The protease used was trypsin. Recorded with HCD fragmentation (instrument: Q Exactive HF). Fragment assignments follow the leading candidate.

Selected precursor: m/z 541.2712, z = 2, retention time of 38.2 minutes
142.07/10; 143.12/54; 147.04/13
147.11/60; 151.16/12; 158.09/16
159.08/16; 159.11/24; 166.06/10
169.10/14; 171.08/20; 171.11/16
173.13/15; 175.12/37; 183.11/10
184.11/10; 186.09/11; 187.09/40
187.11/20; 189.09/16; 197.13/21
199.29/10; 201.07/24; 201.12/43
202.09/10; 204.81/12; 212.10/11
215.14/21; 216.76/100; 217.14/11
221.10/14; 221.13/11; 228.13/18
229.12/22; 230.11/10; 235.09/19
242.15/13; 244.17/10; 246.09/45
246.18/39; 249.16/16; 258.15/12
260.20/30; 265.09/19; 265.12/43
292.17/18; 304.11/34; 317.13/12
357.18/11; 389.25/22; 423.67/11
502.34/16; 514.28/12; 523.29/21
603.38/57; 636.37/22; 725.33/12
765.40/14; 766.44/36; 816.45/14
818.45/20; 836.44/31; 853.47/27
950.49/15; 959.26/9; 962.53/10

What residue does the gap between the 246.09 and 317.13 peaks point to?
A gap of 71.04 fits alanine (A), residue mass 71.04.

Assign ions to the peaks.
y2 +KV 246.18; y4 +NY 523.29; y5 +L 636.37; y6 +E 765.40; y7 +A 836.44; y8 +N 950.49; b2 +MN 246.09; b3 +A 317.13; y7-H2O 818.45

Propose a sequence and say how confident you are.
MNAELNYKV
Chance of being right: 0.99